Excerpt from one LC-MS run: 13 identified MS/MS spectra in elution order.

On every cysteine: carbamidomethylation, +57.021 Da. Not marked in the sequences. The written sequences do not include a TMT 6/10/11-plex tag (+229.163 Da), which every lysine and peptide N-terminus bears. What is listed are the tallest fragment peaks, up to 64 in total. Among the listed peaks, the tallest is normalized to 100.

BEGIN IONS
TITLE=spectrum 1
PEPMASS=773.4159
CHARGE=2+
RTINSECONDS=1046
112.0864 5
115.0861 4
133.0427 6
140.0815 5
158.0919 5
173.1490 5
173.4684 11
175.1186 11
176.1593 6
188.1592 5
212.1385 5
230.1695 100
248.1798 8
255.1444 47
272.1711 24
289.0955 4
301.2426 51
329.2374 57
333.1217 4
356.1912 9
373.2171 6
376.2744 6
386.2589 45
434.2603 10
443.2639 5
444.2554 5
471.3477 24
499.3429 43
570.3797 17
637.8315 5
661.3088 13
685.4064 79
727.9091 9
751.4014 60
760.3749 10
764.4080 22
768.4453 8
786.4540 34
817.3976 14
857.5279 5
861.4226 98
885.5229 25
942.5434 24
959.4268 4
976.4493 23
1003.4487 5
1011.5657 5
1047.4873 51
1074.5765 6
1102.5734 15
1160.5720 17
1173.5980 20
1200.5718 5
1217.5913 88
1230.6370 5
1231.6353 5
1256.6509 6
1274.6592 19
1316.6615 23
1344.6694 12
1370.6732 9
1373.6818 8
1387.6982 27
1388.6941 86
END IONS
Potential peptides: {"VGIADTVGCATPR": 0.99}
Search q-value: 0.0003
Observed mass: 1544.817 Da
Ion assignments: imm(R-17) 112.0864, imm(C(cam)) 133.0427, y1-17 158.0919, y1 175.1186, whole tag 230.1695, y2-17 255.1444, y2 272.1711, int. GCA 289.0955, a1 301.2426, b1 329.2374, int. CAT 333.1217, y3-17 356.1912, y3 373.2171, b2 386.2589, y4 444.2554, a3 471.3477, b3 499.3429, b4 570.3797, y6 661.3088, b5 685.4064, y7 760.3749, prec-18^2 764.4080, b6-18 768.4453, b6 786.4540, a7 857.5279, y8 861.4226, b7 885.5229, b8 942.5434, y9-17 959.4268, y9 976.4493, y10 1047.4873, a9 1074.5765, b9 1102.5734, y11 1160.5720, y12-17 1200.5718, y12 1217.5913, b11-18 1256.6509, b11 1274.6592

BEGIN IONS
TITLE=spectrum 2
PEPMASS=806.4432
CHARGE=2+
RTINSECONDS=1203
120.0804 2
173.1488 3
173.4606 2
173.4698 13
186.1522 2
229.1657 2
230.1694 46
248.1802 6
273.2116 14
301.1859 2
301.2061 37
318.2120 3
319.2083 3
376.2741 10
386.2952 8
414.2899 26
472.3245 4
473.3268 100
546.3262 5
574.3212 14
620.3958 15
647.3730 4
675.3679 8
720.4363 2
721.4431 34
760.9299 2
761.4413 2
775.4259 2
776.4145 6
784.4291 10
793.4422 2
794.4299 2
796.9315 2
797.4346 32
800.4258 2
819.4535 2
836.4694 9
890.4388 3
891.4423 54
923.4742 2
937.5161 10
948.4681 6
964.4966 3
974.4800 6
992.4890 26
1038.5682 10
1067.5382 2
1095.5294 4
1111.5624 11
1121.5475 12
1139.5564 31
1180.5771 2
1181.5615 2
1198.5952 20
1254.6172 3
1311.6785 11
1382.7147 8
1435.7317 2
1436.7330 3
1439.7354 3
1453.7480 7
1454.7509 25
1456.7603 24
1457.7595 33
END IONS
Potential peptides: {"AICTTDTFPK": 0.99}
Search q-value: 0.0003
Observed mass: 1610.872 Da
Ion assignments: imm(F) 120.0804, whole tag 230.1694, a1 273.2116, b1 301.2061, y1 376.2741, a2 386.2952, b2 414.2899, y2 473.3268, a3 546.3262, b3 574.3212, y3 620.3958, a4 647.3730, b4 675.3679, y4 721.4431, b5 776.4145, prec-18^2 797.4346, y5 836.4694, b6 891.4423, y6 937.5161, a7 964.4966, b7-18 974.4800, b7 992.4890, y7 1038.5682, a8 1111.5624, b8-18 1121.5475, b8 1139.5564, y8-18 1180.5771, y8-17 1181.5615, y8 1198.5952, y9 1311.6785

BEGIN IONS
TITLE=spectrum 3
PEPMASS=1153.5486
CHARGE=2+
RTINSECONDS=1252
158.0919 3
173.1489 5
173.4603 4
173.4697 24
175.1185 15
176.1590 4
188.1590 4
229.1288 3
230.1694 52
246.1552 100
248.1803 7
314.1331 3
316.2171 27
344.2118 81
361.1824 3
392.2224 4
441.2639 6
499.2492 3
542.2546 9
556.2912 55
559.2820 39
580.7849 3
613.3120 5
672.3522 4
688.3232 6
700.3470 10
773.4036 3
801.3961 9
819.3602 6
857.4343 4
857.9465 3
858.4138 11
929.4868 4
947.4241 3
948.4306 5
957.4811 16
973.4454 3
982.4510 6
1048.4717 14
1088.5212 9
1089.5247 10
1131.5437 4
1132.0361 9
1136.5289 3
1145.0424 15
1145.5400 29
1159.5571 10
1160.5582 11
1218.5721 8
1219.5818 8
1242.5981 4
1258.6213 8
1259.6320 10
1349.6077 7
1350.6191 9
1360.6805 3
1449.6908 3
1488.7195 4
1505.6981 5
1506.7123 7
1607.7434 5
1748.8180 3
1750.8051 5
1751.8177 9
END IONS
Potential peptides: {"NPDGSTGVMAVTQMEPTDAR": 0.99}
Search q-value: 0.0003
Observed mass: 2305.083 Da
Ion assignments: y1-17 158.0919, y1 175.1185, y2-17 229.1288, whole tag 230.1694, y2 246.1552, int. PTD 314.1331, a1 316.2171, b1 344.2118, y3 361.1824, b2 441.2639, y5-17 542.2546, b3 556.2912, y5 559.2820, b4 613.3120, a5 672.3522, y6 688.3232, b5 700.3470, b6 801.3961, y7 819.3602, b7 858.4138, a8 929.4868, y8 947.4241, b8 957.4811, y9 1048.4717, b9 1088.5212, b9 13C 1089.5247, prec-17^2 1145.0424, prec-17^2 13C 1145.5400, b10 1159.5571, b10 13C 1160.5582, y11 1218.5721, y11 13C 1219.5818, b11 1258.6213, b11 13C 1259.6320, y12 1349.6077, y12 13C 1350.6191, y14 1505.6981, y14 13C 1506.7123, y17 1750.8051, y17 13C 1751.8177

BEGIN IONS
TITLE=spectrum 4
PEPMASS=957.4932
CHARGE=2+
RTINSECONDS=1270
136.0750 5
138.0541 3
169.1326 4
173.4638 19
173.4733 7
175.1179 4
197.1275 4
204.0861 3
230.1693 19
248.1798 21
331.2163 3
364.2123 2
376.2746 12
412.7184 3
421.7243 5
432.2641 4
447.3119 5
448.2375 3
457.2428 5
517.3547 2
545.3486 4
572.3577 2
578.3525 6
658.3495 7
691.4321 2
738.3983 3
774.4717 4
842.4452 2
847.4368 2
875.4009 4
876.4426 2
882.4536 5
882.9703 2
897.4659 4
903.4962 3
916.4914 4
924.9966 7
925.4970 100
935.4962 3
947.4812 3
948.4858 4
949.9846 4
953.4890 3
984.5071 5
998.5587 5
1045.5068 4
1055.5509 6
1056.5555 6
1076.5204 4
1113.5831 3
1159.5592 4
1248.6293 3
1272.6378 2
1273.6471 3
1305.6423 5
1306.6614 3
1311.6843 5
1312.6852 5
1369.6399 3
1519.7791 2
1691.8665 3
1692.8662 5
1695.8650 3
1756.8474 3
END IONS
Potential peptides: {"TTLGGGCAEM(+15.99)IMAK": 0.90}
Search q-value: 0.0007
Observed mass: 1912.972 Da
Ion assignments: whole tag 230.1693, b1 331.2163, y1 376.2746, b2 432.2641, y2 447.3119, a3 517.3547, b3 545.3486, y3 578.3525, y4 691.4321, y5-64 774.4717, b7 876.4426, prec-64^2 925.4970, b8 947.4812, prec-18^2 948.4858, b9 1076.5204, b10-64 1159.5592, y10-64 1248.6293, b11-64 1272.6378, b11-64 13C 1273.6471, y11-64 1305.6423, y11 1369.6399, y13-64 1519.7791

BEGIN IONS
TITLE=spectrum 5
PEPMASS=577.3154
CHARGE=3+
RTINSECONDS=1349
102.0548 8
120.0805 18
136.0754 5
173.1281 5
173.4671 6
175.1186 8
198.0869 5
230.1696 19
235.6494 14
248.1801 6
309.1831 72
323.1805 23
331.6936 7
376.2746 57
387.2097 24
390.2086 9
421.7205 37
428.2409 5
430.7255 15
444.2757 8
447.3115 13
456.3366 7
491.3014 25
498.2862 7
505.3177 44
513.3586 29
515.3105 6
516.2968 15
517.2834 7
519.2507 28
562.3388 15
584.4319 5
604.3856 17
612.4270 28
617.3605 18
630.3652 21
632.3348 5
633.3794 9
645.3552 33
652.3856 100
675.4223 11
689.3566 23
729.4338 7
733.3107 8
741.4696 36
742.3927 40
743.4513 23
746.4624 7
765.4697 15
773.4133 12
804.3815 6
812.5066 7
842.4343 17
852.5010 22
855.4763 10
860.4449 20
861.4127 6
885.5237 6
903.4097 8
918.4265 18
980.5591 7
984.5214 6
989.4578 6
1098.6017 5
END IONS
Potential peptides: {"LLGVEAGGDGIETNR": 0.99}
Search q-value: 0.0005
Observed mass: 1728.924 Da
Ion assignments: imm(E) 102.0548, y1 175.1186, whole tag 230.1696, y3 390.2086, b2 456.3366, b3 513.3586, y4 519.2507, a4 584.4319, b4 612.4270, y5 632.3348, y6 689.3566, b5 741.4696, y7 804.3815, b6 812.5066, y8 861.4127, y9 918.4265, y10 989.4578, b10 1098.6017

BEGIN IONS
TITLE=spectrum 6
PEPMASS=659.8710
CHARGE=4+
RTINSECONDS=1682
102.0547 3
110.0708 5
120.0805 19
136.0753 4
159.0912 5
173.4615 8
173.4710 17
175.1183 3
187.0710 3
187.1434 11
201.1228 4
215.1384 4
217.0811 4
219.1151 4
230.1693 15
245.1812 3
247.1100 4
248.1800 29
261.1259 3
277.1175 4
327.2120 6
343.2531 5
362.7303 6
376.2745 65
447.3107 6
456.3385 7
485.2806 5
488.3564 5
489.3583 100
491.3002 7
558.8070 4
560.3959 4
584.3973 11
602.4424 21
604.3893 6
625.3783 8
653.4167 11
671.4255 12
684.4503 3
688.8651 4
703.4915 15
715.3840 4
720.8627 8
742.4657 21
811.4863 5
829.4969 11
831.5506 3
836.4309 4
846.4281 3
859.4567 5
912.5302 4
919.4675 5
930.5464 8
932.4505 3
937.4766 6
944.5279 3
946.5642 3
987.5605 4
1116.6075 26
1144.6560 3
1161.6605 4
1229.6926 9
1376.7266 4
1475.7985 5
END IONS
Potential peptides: {"ILQSASTGEIM(+15.99)VTNDGATILK": 0.99}
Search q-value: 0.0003
Observed mass: 2635.455 Da
Ion assignments: imm(E) 102.0547, int. GE 187.0710, int. TI-28 187.1434, int. VT 201.1228, int. TI 215.1384, int. M(+15.99)V-28 219.1151, whole tag 230.1693, y2^2 245.1812, int. M(+15.99)V 247.1100, int. IM(+15.99) 261.1259, b1 343.2531, y1 376.2745, b2 456.3385, y2 489.3583, b3 584.3973, y3 602.4424, b4-18 653.4167, b4 671.4255, y4 703.4915, b5 742.4657, b6-18 811.4863, b6 829.4969, y6 831.5506, b7-18 912.5302, b7 930.5464, y7 946.5642, b8 987.5605, b9 1116.6075, y9 1161.6605, b10 1229.6926, b11 1376.7266, b12 1475.7985

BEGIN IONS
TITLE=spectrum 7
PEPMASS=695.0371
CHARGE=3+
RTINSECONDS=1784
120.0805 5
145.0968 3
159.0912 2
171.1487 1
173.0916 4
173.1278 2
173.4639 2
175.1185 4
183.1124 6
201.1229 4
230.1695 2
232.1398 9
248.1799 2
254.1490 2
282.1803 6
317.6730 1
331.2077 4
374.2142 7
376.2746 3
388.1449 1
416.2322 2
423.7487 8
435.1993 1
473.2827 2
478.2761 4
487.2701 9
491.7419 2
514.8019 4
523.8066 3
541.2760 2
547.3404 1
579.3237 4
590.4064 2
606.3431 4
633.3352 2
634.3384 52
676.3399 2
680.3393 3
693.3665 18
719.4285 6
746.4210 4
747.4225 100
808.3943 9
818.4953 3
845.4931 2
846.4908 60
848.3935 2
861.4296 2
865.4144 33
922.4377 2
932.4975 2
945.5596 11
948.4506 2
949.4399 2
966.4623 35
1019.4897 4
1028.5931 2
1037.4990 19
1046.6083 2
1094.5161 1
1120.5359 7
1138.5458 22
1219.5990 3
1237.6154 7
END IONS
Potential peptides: {"GEAFLVVTATGDNTFVGR": 0.99}
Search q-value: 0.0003
Observed mass: 2082.089 Da
Ion assignments: imm(F) 120.0805, int. TA-28 145.0968, int. TA 173.0916, int. VT-28 173.1278, y1 175.1185, int. VT-18 183.1124, int. VT 201.1229, whole tag 230.1695, y2 232.1398, y3 331.2077, int. TGDN 388.1449, b2 416.2322, y4 478.2761, b3 487.2701, y5 579.3237, a4 606.3431, b4 634.3384, y6-17 676.3399, y6 693.3665, a5 719.4285, b5 747.4225, y7 808.3943, a6 818.4953, b6 846.4908, y8-17 848.3935, y8 865.4144, b7 945.5596, y9-18 948.4506, y9-17 949.4399, y9 966.4623, y10-18 1019.4897, b8-18 1028.5931, y10 1037.4990, b8 1046.6083, y11-18 1120.5359, y11 1138.5458, y12-18 1219.5990, y12 1237.6154

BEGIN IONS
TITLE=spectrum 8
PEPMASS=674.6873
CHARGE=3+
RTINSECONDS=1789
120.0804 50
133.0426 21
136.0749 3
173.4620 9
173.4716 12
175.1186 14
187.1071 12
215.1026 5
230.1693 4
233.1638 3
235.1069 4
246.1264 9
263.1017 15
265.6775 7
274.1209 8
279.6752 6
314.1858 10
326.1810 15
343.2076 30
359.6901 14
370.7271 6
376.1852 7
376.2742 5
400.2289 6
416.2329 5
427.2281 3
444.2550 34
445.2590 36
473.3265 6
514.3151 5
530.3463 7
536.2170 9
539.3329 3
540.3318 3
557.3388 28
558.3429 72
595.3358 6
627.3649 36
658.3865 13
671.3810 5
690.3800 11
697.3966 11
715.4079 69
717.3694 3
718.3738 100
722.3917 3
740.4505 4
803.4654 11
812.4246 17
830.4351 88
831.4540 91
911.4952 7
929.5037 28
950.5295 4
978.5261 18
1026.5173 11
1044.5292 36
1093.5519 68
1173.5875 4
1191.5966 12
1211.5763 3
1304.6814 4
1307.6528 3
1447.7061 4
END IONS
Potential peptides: {"NTICLFDVDGTLTPAR": 0.99}
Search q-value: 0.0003
Observed mass: 2021.040 Da
Ion assignments: imm(F) 120.0804, imm(C(cam)) 133.0426, y1 175.1186, int. DV-28 187.1071, int. DV 215.1026, whole tag 230.1693, int. FD-28 235.1069, int. IC-28 246.1264, int. FD 263.1017, int. IC 274.1209, y3-17 326.1810, y3 343.2076, int. LFD 376.1852, y4-17 427.2281, y4 444.2550, b2 445.2590, a3 530.3463, int. CLFD 536.2170, y5-18 539.3329, b3-18 540.3318, y5 557.3388, b3 558.3429, y6 658.3865, a4 690.3800, y7-18 697.3966, y7 715.4079, b4 718.3738, a5 803.4654, y8-18 812.4246, y8 830.4351, b5 831.4540, y9-18 911.4952, y9 929.5037, a6 950.5295, b6 978.5261, y10-18 1026.5173, y10 1044.5292, b7 1093.5519, y11-18 1173.5875, y11 1191.5966, y12 1304.6814, b9 1307.6528, b11-18 1447.7061

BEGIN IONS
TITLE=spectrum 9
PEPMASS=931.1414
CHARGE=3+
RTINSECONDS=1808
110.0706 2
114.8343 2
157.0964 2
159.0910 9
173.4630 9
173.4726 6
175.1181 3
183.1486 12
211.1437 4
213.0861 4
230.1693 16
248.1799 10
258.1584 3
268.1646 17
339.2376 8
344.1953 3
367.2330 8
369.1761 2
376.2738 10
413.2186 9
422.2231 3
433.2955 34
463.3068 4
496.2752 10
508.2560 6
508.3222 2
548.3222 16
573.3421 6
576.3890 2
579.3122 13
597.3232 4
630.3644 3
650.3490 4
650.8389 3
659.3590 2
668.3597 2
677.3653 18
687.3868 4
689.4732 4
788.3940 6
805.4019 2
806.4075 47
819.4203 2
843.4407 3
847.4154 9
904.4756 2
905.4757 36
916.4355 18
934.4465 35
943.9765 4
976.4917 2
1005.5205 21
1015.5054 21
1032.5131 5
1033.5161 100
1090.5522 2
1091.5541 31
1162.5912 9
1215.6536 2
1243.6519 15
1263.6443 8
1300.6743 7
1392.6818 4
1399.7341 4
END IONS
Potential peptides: {"TLEGGCSVPIGVETAWVEEDGK": 0.99}
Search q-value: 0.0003
Observed mass: 2790.402 Da
Ion assignments: int. GV 157.0964, imm(W) 159.0910, int. PI-28 183.1486, int. PI 211.1437, whole tag 230.1693, int. PIG 268.1646, int. VPIG 367.2330, y1 376.2738, y2 433.2955, int. PIGVE 496.2752, y3 548.3222, b3 573.3421, int. PIGVET 597.3232, b4 630.3644, y4-18 659.3590, y4 677.3653, b5 687.3868, y5-18 788.3940, y5 806.4075, a6 819.4203, b6 847.4154, y6 905.4757, b7-18 916.4355, b7 934.4465, a8 1005.5205, b8-18 1015.5054, b8 1033.5161, y7 1091.5541, y8 1162.5912, a10 1215.6536, b10 1243.6519, y9 1263.6443, b11 1300.6743, y10 1392.6818, b12 1399.7341

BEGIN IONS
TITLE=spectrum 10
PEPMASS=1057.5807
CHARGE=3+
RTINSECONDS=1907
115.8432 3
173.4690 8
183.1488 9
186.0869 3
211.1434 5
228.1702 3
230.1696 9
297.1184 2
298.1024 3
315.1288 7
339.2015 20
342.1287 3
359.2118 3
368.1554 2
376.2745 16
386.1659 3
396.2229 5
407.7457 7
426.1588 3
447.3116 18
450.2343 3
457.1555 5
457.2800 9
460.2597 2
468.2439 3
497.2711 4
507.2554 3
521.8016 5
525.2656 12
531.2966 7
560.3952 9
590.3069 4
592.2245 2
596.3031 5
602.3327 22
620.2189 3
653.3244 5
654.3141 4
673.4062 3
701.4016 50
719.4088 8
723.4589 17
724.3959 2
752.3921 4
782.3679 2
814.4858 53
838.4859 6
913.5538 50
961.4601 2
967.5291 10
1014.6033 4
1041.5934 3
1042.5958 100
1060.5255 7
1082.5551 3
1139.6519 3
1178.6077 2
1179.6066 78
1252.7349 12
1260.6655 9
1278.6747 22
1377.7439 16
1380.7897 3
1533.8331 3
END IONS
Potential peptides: {"ETAAVLVEPIQGEAGVVVPDEDYLAK": 0.99}
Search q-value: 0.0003
Observed mass: 3169.720 Da
Ion assignments: int. PI-28 183.1488, int. QG 186.0869, int. PI 211.1434, whole tag 230.1696, int. QGE-18 297.1184, int. QGE 315.1288, int. PIQ 339.2015, int. PDE 342.1287, b1 359.2118, y1 376.2745, int. QGEA 386.1659, int. PIQG 396.2229, y2 447.3116, int. PDED 457.1555, b2 460.2597, int. EPIQ 468.2439, int. PIQGE 525.2656, b3 531.2966, y3 560.3952, y8^2 590.3069, int. PIQGEA 596.3031, b4 602.3327, int. PDEDY 620.2189, a5 673.4062, b5 701.4016, y4 723.4589, b6 814.4858, y5 838.4859, b7 913.5538, y6 967.5291, a8 1014.6033, b8 1042.5958, y7 1082.5551, b9 1139.6519, y8 1179.6066, b10 1252.7349, y9-18 1260.6655, y9 1278.6747, y10 1377.7439, b11 1380.7897, y12 1533.8331

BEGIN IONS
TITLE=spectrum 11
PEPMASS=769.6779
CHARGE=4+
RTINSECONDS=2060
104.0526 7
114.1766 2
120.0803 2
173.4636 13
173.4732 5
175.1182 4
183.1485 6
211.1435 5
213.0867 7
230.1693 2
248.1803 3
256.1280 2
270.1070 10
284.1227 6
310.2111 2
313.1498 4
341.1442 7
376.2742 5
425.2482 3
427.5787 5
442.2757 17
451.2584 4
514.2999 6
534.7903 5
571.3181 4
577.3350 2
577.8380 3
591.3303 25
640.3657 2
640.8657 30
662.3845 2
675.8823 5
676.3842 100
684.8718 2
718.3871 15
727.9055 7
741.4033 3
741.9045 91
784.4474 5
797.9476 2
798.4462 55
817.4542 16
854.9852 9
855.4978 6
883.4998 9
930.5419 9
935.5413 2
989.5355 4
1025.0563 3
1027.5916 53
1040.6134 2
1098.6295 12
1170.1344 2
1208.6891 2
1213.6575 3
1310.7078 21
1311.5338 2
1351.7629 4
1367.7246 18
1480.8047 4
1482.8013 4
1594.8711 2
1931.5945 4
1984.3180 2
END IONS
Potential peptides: {"GNARPTGGAGIVAMLIGPDAPIVFEPGLR": 0.99}
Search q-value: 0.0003
Observed mass: 3074.682 Da
Ion assignments: imm(M) 104.0526, imm(F) 120.0803, y1 175.1182, int. PI-28 183.1485, int. PI 211.1435, int. PD 213.0867, whole tag 230.1693, int. PTG 256.1280, int. GPD 270.1070, int. PDA 284.1227, int. PIV 310.2111, int. PTGG 313.1498, int. GPDA 341.1442, y4-17 425.2482, y4 442.2757, y9^2 514.2999, b10^2 534.7903, y5 571.3181, b11^2 591.3303, b12^2 640.8657, b13^2 676.3842, y6 718.3871, b14^2 741.9045, b15^2 798.4462, y7 817.4542, b16^2 854.9852, a7 855.4978, b7 883.4998, y8 930.5419, b19^2 989.5355, b20^2 1025.0563, y9 1027.5916, y10 1098.6295, y11 1213.6575, y12 1310.7078, b13 1351.7629, y13 1367.7246, y14 1480.8047, b14 1482.8013

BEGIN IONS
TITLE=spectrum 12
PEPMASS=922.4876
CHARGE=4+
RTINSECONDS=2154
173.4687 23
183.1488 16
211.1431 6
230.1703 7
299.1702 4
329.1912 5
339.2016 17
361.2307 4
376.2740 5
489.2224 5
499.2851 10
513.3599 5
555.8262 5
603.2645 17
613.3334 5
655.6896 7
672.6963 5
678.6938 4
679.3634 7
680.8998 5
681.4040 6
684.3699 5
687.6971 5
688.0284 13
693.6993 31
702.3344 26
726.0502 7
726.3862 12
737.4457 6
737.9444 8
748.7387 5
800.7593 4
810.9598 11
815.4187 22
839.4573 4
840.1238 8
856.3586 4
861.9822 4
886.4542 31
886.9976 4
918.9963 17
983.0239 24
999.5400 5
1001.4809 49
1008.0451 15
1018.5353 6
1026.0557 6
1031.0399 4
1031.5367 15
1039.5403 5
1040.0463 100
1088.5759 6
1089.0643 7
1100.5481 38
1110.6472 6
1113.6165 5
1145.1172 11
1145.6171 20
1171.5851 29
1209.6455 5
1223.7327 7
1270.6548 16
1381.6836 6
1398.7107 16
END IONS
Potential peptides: {"IVAHAFEIIHLM(+15.99)TDQNPIQVAVDAIVNCGPR": 0.99}
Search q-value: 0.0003
Observed mass: 3685.921 Da
Ion assignments: int. PI-28 183.1488, int. PI 211.1431, whole tag 230.1703, int. QVA 299.1702, y3 329.1912, int. PIQ 339.2016, b5^2 361.2307, y4 489.2224, b7^2 499.2851, b3 513.3599, b8^2 555.8262, y5 603.2645, b15^3 655.6896, b10^2 680.8998, b10^2 13C 681.4040, b16^3 693.6993, y6 702.3344, b17^3 726.0502, b17^3 13C 726.3862, b11^2 737.4457, b11^2 13C 737.9444, b12^2 810.9598, y7 815.4187, b20^3 839.4573, y8 886.4542, b14^2 918.9963, b15^2 983.0239, y9 1001.4809, b16-18^2 1031.0399, b16-17^2 1031.5367, b16^2 1040.0463, b17^2 1088.5759, y10 1100.5481, b8 1110.6472, b18^2 1145.1172, b18^2 13C 1145.6171, y11 1171.5851, b9 1223.7327, y12 1270.6548, y13-17 1381.6836, y13 1398.7107

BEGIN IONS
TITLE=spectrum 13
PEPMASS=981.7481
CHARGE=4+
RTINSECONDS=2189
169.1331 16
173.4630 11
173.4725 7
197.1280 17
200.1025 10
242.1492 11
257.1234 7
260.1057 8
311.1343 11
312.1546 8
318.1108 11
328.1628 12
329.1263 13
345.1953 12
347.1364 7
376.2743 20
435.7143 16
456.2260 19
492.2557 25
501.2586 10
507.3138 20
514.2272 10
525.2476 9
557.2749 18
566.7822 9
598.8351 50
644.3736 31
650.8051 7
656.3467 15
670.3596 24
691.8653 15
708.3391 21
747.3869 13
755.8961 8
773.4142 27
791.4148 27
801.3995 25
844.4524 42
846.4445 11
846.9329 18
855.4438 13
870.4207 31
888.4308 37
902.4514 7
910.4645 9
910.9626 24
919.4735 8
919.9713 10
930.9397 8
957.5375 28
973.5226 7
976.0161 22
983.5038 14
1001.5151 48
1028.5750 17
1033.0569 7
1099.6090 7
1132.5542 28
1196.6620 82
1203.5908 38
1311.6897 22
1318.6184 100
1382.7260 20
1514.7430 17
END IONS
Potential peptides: {"DPDIMSIMADPVMQSILQQAQADPAALAEHMK": 0.99}
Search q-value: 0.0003
Observed mass: 3922.963 Da
Ion assignments: int. PV-28 169.1331, int. PV 197.1280, int. QA 200.1025, int. LQ 242.1492, int. QQ 257.1234, int. MQ 260.1057, int. DPV 312.1546, int. MAD 318.1108, int. QQA 328.1628, int. MQS-18 329.1263, b1 345.1953, int. MQS 347.1364, y1 376.2743, int. PVMQ 456.2260, y2 507.3138, b3 557.2749, y9^2 598.8351, y3 644.3736, y10^2 656.3467, b4 670.3596, y11^2 691.8653, y12-17^2 747.3869, y12^2 755.8961, y4 773.4142, y13^2 791.4148, b5 801.3995, y5 844.4524, y14-18^2 846.4445, y14-17^2 846.9329, y14^2 855.4438, b6-18 870.4207, b6 888.4308, y15-18^2 910.4645, y15-17^2 910.9626, y15^2 919.4735, y15^2 13C 919.9713, y6 957.5375, a7 973.5226, y16^2 976.0161, b7-18 983.5038, b7 1001.5151, y7 1028.5750, y8 1099.6090, b8 1132.5542, y9 1196.6620, b9 1203.5908, y10 1311.6897, b10 1318.6184, y11 1382.7260, b12 1514.7430

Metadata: Sample organism: Thermochaetoides thermophila. Sample conditions: strain: CGMCC 3.17990; material: mycelium; medium: CCM medium; time: 3 days growth; temperature: 30, 50 and 55 °C mixed in one TMT set; fraction: 8. Enzyme: trypsin. Fragment spectra were generated by HCD and measured on Q Exactive Plus.